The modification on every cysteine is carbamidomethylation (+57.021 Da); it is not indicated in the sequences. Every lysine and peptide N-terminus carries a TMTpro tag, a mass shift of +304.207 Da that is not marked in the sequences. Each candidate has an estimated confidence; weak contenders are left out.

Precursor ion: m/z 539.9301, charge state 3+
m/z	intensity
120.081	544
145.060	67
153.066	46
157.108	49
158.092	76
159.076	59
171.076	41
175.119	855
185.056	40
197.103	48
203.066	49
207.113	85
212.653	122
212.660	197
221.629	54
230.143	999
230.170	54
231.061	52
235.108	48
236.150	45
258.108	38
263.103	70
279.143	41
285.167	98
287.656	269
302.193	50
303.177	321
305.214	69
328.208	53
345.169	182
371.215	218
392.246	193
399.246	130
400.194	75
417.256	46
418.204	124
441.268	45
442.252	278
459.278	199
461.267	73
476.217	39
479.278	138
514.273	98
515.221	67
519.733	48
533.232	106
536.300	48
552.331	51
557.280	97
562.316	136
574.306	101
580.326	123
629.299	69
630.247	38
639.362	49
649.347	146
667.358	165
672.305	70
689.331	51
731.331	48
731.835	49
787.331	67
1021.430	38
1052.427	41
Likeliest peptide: SSTSFDDDAGRR
Match probability: 0.99
Modifications: only the fixed ones; Chemical formula: C59[13C]7H105N19[15N]2O26; Calculated monoisotopic mass: 1616.7715 Da; Backbone bonds with an ion: 8 of 11; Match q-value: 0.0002; From protein: Protein piccolo (Pclo, Q9JKS6); Protein positions: 1562-1573; Protein's organism: Rattus norvegicus; Order not fixed by the main ion series: F5-D6, A9-R11
Ions assigned: {"120.081": "Imm-F", "157.108": "y1-H2O", "158.092": "y1-NH3", "175.119": "y1", "203.066": "int. DD-CO", "207.113": "int. SF-CO", "221.629": "y4-NH3(2+)", "230.143": "y4(2+)", "231.061": "int. DD", "235.108": "int. SF", "263.103": "int. FD", "279.143": "y5-NH3(2+)", "285.167": "int. AGR", "287.656": "y5(2+)", "305.214": "whole tag", "345.169": "y6(2+)", "371.215": "y3-NH3", "392.246": "b1", "400.194": "int. DAGR", "441.268": "y4-H2O", "442.252": "y4-NH3", "459.278": "y4", "461.267": "b2-H2O", "476.217": "y8(2+)", "479.278": "b2", "519.733": "y9(2+)", "552.331": "a3", "557.280": "y5-NH3", "562.316": "b3-H2O", "574.306": "y5", "580.326": "b3", "639.362": "a4", "649.347": "b4-H2O", "667.358": "b4", "672.305": "y6-NH3", "689.331": "y6", "787.331": "y7-NH3", "1021.430": "y9-NH3"}

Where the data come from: The sample is from Rattus norvegicus. Sample details: material: whole brain. Digested with trypsin. For these measurements the instrument was Orbitrap Fusion and fragmentation was done by HCD.